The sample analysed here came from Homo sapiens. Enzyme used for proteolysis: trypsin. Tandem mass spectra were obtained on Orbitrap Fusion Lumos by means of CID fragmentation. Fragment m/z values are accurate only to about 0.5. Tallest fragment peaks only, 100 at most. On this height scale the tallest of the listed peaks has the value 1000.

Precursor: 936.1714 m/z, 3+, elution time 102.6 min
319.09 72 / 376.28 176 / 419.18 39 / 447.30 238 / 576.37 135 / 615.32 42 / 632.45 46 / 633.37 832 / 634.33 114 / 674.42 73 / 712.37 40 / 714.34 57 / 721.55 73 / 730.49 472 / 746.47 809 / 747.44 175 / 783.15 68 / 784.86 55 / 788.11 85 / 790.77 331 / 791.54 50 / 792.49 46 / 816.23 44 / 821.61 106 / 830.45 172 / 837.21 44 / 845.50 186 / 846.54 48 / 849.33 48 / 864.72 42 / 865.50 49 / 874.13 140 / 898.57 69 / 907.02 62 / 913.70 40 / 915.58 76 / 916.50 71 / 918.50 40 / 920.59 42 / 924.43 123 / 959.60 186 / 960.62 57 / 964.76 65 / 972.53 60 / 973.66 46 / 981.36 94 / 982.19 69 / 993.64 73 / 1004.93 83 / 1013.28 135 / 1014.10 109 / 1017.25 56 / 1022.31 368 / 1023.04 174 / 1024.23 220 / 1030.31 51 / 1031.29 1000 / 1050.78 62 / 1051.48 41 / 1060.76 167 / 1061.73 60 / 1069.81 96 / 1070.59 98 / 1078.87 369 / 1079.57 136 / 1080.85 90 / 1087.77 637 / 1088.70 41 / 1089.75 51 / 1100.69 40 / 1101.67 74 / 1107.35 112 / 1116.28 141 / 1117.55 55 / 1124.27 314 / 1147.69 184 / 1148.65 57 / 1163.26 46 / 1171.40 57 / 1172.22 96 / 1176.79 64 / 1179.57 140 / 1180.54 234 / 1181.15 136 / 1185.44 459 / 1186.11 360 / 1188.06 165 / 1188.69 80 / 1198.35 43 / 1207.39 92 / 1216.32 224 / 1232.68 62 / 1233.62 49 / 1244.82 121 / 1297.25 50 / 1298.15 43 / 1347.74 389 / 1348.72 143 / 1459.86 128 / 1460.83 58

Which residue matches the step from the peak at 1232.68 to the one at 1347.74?
Spacing 115.06 -> aspartate (D), residue mass 115.03.

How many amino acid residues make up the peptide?
Residues: 22.

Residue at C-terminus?
K (lysine).

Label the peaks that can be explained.
b_17++ 1031.29, y_4 633.37, y_5 746.47, b_18++ 1087.77, y_12++ 730.49, b_10 1347.74, b_17-H2O++ 1022.31, y_17++ 1124.27, y_2 447.30, b_20++ 1180.54, b_21++ 1216.32, y_15++ 1024.23, y_7 959.60, y_6 845.50, y_9 1147.69, y_1 376.28, y_5 iso1 747.44, b_13++ or y_19+++ 830.45, y_8 1060.76, y_18++ 1188.06, b_10 iso1 1348.72, b_19++ 1116.28, b_14++ 874.13, y_3 576.37, y_12 1459.86, b_15++ 924.43, y_19++ 1244.82, y_4 iso1 634.33, b_13-H2O++ 821.61, b_16++ 981.36, y_16++ 1080.85, y_13++ 788.11, b_10++ 674.42, b_3 319.09, b_9 1232.68, y_8 iso1 1061.73, y_12 iso1 1460.83, y_9 iso1 1148.65, y_7 iso1 960.62, b_9 iso1 1233.62, y_6 iso1 846.54, y_4-H2O 615.32, b_8-NH3 1100.69

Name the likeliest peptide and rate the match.
NGFIQSLK[+229.1629]DDPSQSTNVLGEAK[+229.1629] (99%)